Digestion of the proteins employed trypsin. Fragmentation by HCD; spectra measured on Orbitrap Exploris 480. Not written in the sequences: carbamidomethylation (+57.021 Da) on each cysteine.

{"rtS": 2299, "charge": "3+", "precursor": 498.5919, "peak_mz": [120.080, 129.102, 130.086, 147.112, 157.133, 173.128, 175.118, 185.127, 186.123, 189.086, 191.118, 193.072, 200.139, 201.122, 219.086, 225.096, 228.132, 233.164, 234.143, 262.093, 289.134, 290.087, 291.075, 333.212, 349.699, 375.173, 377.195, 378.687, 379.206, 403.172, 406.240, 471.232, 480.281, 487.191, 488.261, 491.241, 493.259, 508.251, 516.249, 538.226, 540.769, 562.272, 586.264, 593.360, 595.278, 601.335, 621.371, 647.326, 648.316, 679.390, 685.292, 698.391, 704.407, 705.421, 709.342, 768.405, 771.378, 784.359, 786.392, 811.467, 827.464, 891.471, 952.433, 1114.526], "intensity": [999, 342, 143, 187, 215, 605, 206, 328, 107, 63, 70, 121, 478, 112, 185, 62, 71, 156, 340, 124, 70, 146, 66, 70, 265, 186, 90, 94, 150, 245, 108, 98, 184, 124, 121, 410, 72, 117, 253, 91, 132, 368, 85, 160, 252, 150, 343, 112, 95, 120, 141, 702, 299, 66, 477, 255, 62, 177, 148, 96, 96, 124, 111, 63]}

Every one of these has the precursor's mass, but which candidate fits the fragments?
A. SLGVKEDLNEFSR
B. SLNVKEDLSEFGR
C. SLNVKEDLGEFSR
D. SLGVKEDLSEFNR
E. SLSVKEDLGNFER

(B)
Matching b and y ions: 3 for A, 9 for B, 7 for C, 3 for D and 3 for E.

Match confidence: confident
Peak identities:
120.08 → immonium F
173.13 → a2+
595.28 → y5+
175.12 → y1+
379.21 → y3+
786.39 → b7+
540.77 → y9++
508.25 → y4+
647.33 → y11++
201.12 → b2+
952.43 → y8+